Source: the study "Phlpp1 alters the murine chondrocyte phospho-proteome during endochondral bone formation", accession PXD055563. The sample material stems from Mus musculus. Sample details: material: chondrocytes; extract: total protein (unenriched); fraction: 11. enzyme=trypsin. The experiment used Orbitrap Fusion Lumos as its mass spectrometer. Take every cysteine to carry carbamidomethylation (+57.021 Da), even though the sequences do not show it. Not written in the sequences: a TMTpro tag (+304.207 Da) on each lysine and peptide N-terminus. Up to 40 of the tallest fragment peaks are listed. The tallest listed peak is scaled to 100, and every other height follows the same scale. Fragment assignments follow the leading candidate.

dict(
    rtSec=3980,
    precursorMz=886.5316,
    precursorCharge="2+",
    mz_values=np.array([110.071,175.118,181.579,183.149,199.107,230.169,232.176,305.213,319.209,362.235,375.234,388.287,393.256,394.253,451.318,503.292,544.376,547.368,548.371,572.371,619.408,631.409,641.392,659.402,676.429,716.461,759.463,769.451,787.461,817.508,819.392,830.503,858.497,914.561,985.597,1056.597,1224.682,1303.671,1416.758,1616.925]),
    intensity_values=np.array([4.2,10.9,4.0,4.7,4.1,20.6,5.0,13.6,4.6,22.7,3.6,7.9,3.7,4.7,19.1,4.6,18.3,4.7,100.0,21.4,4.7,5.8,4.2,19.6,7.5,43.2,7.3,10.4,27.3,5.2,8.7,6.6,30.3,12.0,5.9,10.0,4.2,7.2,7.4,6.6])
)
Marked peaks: int PT at 199.107, whole tag at 305.213, b1 at 362.235, y1 at 451.318, a3 at 544.376, y2 at 548.371, b3 at 572.371, y3 at 619.408, a4 at 631.409, b4-H2O at 641.392, b4 at 659.402, y4 at 716.461, a5 at 759.463, b5-H2O at 769.451, b5 at 787.461, y5 at 817.508, a6 at 830.503, b6 at 858.497, y6 at 914.561, y7 at 985.597, b8 at 1056.597, b10 at 1224.682
First choice: GPLSQAPTPAPK
Certainty: high
Mods: only the fixed ones | Share of listed intensity explained: 77% | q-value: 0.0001 | Taxon: Mus musculus | Observed mass: 1771.049 Da | Residues the ladder does not order: P2-L3